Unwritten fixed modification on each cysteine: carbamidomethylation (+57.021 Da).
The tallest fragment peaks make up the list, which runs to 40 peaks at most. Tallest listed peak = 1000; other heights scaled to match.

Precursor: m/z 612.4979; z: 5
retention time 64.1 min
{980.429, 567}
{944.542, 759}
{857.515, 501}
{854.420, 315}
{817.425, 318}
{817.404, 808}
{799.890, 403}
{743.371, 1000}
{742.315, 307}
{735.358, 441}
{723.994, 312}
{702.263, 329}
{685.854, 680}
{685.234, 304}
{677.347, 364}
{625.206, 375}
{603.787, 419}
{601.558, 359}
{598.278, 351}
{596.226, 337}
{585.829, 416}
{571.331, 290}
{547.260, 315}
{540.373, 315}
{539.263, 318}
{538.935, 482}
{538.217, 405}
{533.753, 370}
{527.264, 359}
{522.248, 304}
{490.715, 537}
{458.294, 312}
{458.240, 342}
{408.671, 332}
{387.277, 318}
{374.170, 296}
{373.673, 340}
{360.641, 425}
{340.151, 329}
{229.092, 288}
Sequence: FLEHNDHSIIGYFDSDSHSLKNDLVR
Chance of being right: 90%
Modifications: none | Matched intensity: 33% | Backbone bonds with an ion: 8 of 25 | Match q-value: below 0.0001 | Neutral mass: 3057.453 Da
What each peak is: 387.277 is y3 +LVR, 857.515 is y7, 944.542 is y8 +S, 685.854 is y12^2, 743.371 is y13^2 +D, 527.264 is b4, 980.429 is b8, 490.715 is b8^2, 547.260 is b9^2 +I, 677.347 is y12-17^2

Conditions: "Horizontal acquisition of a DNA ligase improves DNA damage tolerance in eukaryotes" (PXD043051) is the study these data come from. The sample analysed here came from Adineta vaga. Recorded for this sample: material: whole animal soluble protein extract. The protease used was trypsin. Instrument: timsTOF Pro.